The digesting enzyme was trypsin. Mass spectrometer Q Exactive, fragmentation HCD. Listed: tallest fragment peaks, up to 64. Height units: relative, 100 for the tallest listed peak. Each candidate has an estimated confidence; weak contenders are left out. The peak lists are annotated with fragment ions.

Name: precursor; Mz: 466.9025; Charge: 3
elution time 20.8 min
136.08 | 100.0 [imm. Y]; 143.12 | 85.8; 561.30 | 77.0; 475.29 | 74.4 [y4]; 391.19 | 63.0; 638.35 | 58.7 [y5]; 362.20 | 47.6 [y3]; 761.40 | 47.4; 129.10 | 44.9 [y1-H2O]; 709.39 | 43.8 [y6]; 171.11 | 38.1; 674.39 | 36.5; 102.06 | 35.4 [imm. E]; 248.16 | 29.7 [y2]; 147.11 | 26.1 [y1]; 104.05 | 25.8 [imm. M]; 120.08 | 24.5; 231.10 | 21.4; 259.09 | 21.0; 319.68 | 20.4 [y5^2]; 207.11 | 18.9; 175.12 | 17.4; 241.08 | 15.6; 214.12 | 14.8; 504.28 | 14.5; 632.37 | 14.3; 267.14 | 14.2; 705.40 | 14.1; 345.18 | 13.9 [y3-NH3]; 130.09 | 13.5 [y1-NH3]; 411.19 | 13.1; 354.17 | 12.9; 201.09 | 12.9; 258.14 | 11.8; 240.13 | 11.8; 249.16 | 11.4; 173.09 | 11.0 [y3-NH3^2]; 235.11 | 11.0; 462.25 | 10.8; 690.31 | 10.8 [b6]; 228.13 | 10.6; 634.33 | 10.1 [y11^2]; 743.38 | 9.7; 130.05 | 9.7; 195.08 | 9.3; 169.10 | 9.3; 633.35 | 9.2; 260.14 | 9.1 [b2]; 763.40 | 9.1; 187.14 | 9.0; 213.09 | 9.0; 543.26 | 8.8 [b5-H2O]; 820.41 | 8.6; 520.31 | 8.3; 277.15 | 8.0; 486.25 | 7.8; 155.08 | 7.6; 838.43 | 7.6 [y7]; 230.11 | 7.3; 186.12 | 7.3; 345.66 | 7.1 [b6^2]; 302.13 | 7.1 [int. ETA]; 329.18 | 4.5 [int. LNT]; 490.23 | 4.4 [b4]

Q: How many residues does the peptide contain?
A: Residues: 12.

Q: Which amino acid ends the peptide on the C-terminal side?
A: Lysine, i.e. K.

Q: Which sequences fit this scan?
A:
- MKETAEAYLNTK | 0.99